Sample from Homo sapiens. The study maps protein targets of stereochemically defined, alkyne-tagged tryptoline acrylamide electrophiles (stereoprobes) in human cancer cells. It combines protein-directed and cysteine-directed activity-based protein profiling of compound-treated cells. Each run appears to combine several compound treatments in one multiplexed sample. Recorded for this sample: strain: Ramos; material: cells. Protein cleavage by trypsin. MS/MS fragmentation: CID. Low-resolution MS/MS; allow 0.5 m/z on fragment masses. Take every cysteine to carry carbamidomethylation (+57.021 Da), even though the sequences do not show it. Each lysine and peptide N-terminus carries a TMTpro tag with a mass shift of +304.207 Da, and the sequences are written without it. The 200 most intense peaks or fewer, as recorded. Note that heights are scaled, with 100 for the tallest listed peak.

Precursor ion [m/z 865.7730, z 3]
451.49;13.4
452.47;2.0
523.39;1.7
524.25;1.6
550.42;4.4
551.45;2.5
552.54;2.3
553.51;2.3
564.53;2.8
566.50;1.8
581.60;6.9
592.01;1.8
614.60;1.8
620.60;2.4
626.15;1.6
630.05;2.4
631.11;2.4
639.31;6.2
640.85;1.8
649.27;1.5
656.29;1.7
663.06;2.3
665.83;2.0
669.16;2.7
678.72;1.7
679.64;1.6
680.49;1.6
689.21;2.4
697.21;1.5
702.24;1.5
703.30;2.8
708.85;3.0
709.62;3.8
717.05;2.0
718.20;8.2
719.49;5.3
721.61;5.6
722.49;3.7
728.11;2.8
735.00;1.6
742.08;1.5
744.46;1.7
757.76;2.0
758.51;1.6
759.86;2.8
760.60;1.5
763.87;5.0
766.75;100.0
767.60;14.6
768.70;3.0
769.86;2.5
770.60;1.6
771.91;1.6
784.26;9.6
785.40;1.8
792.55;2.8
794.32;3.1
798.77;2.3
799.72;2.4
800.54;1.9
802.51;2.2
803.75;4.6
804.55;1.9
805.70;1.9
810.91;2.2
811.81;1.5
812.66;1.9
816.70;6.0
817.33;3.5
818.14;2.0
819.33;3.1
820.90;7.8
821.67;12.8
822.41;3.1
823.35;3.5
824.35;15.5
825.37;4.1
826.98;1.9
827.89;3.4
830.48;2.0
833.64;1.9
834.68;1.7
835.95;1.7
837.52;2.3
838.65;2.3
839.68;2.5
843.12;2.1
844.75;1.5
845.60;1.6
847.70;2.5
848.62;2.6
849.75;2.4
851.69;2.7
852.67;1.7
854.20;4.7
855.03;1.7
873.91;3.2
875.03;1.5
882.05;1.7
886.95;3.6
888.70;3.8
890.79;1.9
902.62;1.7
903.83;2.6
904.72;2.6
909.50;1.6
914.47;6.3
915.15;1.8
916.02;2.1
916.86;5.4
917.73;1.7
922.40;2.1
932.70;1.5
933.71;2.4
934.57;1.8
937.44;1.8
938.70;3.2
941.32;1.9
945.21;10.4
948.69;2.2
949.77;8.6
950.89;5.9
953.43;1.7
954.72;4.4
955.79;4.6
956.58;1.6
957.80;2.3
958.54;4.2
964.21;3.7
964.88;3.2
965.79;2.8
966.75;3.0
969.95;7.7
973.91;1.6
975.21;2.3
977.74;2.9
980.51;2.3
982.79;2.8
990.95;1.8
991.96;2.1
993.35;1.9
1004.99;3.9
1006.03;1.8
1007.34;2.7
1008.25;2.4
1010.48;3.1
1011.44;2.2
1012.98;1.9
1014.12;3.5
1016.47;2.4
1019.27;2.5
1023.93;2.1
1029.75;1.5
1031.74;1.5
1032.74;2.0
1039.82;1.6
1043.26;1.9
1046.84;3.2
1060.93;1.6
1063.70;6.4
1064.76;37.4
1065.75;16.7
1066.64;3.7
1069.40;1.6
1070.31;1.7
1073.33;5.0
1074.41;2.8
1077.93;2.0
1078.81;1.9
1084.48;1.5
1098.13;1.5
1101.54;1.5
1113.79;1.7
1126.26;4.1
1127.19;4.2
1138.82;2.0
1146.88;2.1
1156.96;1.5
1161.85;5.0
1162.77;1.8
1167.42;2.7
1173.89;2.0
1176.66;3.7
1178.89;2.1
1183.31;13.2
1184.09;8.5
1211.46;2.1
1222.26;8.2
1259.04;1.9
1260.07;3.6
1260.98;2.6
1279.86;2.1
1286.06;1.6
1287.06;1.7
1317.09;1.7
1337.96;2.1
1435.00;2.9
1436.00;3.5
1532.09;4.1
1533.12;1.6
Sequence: LSSEVEDPPPYLMMDELLGR - very likely
Chemical formula: C108[13C]7H184N24[15N]2O37S2 | Theoretical neutral mass: 2594.2933 Da | Precursor error: +1.5 ppm | Intensity explained: 27% | Bonds covered: 4 of 19 | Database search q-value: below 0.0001 | Protein: Mitochondrial tRNA methylthiotransferase CDK5RAP1 (CDK5RAP1, Q96SZ6) | Residues: 79-98 | Protein's organism: Homo sapiens | Precursor neutral mass: 2594.297 Da | Stretches of unproven order: L1-E4, V5-E6, P9-R20
Labelled peaks: 766.75 y13++, 1064.76 b7, 1065.75 b7 isotope, 824.35 y14++, 949.77 b6, 718.20 y12++, 950.89 b6 isotope, 721.61 b4, 1161.85 b8, 1435.00 y12, 1162.77 b8 isotope